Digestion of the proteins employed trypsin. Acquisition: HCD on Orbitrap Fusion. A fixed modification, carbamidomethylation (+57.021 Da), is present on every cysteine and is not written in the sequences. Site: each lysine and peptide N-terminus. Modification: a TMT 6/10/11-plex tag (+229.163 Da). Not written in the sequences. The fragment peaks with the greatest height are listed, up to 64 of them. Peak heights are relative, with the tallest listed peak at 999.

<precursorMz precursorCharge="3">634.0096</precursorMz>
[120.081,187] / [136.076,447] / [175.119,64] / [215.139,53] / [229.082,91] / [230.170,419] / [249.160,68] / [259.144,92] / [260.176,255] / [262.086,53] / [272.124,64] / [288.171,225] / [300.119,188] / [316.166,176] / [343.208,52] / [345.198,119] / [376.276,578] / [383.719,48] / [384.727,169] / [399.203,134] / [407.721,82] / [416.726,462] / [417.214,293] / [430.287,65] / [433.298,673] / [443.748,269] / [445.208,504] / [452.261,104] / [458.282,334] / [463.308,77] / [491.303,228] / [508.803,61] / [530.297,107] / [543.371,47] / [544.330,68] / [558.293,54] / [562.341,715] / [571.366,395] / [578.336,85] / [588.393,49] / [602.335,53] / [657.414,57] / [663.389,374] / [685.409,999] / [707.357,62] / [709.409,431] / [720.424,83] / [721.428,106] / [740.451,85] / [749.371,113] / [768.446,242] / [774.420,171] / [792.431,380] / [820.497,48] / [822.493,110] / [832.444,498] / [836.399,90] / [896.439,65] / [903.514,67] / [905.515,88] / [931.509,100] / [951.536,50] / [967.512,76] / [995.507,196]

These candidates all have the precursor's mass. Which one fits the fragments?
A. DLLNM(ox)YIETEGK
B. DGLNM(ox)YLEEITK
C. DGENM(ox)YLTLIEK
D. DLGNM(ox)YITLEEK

A
Counting the matched b and y ions gives 12 for A, 2 for B, 2 for C and 3 for D.

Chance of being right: 0.99
Peak labels:
mz,ion
136.076,imm(Y)
230.170,intact tag
262.086,int(NM(ox))
345.198,b1
376.276,y1
430.287,a2
433.298,y2
458.282,b2
543.371,a3
544.330,y3-H2O
562.341,y3
571.366,b3
657.414,a4
663.389,y4
685.409,b4
768.446,b5-CH4SO
774.420,y5-H2O
792.431,y5
832.444,b5
905.515,y6
931.509,b6-CH4SO
967.512,a6
995.507,b6